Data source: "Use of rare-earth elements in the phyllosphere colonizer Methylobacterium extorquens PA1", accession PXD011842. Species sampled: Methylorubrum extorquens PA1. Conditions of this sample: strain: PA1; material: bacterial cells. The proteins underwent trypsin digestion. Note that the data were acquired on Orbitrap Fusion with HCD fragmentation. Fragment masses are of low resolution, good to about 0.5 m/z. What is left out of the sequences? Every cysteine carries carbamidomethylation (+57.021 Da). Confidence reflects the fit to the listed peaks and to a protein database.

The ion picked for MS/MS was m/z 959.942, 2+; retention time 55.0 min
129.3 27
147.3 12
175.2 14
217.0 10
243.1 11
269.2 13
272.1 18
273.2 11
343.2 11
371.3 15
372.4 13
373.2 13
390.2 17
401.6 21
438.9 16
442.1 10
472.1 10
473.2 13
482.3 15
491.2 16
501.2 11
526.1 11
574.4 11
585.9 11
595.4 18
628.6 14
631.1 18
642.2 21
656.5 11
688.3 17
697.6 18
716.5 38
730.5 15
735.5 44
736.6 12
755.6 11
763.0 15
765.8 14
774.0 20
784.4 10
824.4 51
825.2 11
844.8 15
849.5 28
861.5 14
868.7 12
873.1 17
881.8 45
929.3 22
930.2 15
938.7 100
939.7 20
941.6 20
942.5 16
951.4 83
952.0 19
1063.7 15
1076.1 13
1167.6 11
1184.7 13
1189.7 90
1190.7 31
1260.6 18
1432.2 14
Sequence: (+43.01)-IDTDGNAPKDNPFTGGEK 0.75; none of these 0.25
Annotation: 1189.7 y11, 951.4 precursor-H2O++, 824.4 y16++, 881.8 y17++, 735.5 y7, 716.5 y14++, 1190.7 y11 isotope, 849.5 y8, 129.3 a1 or y1-H2O, 642.2 b6-NH3, 774.0 y15++, 631.1 y12++, 595.4 y11++, 272.1 b2, 1260.6 y12, 390.2 y4, 491.2 y5, 730.5 b7, 373.2 b3, 1184.7 b11, 473.2 y5-H2O, 147.3 y1, 736.6 y7 isotope, 1167.6 b11-NH3